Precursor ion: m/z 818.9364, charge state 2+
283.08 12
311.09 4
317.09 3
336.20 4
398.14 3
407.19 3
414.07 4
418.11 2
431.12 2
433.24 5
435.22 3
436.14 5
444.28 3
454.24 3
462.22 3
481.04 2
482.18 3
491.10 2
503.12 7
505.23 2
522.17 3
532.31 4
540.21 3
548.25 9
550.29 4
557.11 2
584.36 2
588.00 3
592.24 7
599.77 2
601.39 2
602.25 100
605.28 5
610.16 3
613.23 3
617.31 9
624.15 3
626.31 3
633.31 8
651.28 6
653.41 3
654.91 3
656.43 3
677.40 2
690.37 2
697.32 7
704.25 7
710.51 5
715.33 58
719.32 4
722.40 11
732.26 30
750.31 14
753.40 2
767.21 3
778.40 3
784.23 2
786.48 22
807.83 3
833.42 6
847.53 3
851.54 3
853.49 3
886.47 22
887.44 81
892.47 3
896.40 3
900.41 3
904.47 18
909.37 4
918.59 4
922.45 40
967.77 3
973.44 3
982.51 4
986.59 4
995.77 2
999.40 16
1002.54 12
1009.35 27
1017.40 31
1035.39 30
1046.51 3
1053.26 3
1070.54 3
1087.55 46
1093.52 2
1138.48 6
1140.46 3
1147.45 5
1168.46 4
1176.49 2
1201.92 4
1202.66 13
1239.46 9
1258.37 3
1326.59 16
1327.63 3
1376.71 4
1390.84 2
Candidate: GYTEVTVTALPATASR (0.90)
Modifications: none | Formula: C71H117N19O25 | Monoisotopic mass: 1635.8468 Da | Precursor error: +7.0 ppm | Share of listed intensity explained: 58% | Cleavages seen: 7 of 15 | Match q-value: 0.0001 | Source protein: Aminopeptidase_putative/GeneDB:LmjF.11.0620/GeneD B:LmjF.11.0630 (LDHU3_11.0830, A0A6J8F609) | Position in protein: 92-107 | Protein's organism: Leishmania donovani | Residues the ladder does not order: G1-V5, A12-R16
Fragment assignments: y5 (505.23), a5 (522.17), b5 (550.29), y6 (602.25), b6-H2O (633.31), b6 (651.28), y7-H2O (697.32), y7 (715.33), a7 (722.40), b7-H2O (732.26), b7 (750.31), y8 (786.48), b8-H2O (833.42), y9 (887.44), b9-H2O (904.47), b9 (922.45), y10 (986.59), b10-H2O (1017.40), b10 (1035.39), y11-NH3 (1070.54), y11 (1087.55)

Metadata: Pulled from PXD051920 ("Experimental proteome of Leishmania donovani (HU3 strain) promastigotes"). The sample originates from Leishmania donovani. Sample conditions: strain: HU3; material: promastigote cells; time: mid-logarithmic growth phase; medium: RPMI with 10% fetal bovine serum and hemin. Enzymatic digestion was performed using trypsin. The instrument was LTQ Orbitrap Velos. Expect fragment mass errors of up to 0.5 m/z.